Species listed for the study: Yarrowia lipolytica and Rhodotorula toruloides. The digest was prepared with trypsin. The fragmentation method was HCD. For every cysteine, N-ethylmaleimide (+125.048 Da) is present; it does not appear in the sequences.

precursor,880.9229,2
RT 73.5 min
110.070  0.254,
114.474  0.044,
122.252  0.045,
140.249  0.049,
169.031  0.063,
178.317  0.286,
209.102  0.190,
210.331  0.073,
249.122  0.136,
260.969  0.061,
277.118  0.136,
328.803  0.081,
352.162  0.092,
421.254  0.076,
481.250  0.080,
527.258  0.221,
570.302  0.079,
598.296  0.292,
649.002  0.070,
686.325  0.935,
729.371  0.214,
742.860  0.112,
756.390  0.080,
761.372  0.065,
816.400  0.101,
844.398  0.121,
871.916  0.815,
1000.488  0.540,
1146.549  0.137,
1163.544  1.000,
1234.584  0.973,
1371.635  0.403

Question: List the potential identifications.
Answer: EFIHAYGVDNCLVR
Estimated probability: 99%

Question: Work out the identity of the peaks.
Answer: 110.070 = H immonium, 209.102 = int(HA), 249.122 = a2, 277.118 = b2, 527.258 = b4, 570.302 = a5, 598.296 = b5, 686.325 = y11²⁺, 729.371 = y5, 742.860 = y12²⁺, 761.372 = b6, 816.400 = y13²⁺, 844.398 = y6, 871.916 = parent-H2O²⁺, 1000.488 = y8, 1163.544 = y9, 1234.584 = y10, 1371.635 = y11